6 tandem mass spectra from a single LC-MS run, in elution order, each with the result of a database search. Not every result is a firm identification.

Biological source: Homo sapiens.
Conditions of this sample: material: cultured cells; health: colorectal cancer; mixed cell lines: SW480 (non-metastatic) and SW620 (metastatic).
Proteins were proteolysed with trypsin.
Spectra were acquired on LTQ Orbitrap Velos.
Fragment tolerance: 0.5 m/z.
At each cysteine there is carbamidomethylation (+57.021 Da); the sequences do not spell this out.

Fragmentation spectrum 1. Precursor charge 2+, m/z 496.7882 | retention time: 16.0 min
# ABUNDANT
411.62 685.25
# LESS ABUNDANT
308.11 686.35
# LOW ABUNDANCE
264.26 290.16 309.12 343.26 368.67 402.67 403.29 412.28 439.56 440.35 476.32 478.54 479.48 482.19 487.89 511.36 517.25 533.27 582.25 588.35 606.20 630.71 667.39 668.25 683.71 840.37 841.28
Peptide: unassigned

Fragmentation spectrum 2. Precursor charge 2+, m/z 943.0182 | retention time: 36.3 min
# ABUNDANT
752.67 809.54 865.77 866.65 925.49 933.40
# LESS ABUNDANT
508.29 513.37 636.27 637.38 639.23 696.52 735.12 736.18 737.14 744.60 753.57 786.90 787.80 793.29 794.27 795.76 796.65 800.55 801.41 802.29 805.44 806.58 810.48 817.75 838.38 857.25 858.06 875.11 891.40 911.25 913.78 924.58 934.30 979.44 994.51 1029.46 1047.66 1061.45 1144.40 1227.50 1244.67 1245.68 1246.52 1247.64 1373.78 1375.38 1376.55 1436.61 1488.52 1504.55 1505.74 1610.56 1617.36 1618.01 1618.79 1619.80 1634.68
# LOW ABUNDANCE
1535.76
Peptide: HIVVSCAAGVTISSVEKK
Reliability: 0.90
Alternatives: n/a
Calculated monoisotopic mass: 1884.0139 Da; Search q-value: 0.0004; Source protein: Pyrroline-5-carboxylate reductase 2 (PYCR2, Q96C36)
Explained peaks:
  891.40 y8
  1634.68 y16
  838.38 b8
  1047.66 y10
  1436.61 y14
  508.29 a5
  994.51 b10
  696.52 b6
  1535.76 y15

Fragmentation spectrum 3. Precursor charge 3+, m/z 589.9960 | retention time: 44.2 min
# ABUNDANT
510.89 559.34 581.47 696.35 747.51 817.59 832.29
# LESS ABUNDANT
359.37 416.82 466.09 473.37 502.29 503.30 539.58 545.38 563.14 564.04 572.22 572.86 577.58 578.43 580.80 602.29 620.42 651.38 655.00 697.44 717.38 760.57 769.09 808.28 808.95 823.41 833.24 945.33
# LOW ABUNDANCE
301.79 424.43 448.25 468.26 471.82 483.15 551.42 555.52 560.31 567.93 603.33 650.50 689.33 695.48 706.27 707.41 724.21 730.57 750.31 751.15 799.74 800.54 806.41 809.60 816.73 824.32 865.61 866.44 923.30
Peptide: unidentified

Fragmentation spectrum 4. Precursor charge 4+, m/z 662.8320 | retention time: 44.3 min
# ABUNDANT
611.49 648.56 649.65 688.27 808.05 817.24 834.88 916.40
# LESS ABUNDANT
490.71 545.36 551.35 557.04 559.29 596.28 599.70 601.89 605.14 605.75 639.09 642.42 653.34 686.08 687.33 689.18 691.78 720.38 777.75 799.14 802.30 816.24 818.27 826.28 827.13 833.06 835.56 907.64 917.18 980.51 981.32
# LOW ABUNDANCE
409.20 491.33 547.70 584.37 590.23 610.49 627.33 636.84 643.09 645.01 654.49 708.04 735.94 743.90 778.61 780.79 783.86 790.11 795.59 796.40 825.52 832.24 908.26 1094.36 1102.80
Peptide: unassigned

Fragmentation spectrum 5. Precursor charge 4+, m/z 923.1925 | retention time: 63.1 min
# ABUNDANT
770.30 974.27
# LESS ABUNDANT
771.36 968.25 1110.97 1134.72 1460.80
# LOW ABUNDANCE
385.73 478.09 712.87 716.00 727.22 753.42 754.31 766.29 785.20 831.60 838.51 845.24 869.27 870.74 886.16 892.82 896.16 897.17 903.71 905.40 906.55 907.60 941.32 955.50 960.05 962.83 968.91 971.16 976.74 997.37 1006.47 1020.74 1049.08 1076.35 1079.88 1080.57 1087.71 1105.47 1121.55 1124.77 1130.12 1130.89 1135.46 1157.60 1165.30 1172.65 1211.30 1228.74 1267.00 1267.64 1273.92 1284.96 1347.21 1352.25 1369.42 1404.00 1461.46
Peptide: MHSPQTSAMLFTVDNEAGKITCLCQVPQNAANR
Reliability: 0.90
Alternatives: n/a
Calculated monoisotopic mass: 3688.7218 Da; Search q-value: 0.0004; Source protein: Alanine--tRNA ligase, cytoplasmic (AARS1, P49588)
Explained peaks:
  974.27 b26^3
  770.30 y7
  1460.80 b26^2
  968.25 b26-H2O^3
  771.36 y7 M+1
  1134.72 b31^3
  1110.97 b30^3
  1172.65 b32^3
  1347.21 b24^2
  1130.12 y20^2
  1157.60 y10
  997.37 y9

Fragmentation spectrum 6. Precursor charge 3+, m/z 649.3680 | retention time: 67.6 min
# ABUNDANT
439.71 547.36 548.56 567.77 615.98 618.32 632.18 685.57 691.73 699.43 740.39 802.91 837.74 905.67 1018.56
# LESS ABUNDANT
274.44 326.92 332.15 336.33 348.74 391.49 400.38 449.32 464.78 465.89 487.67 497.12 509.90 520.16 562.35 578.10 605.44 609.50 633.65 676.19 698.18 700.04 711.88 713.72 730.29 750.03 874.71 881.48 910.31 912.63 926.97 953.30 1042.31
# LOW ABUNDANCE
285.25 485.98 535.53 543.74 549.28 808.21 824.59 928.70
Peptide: unassigned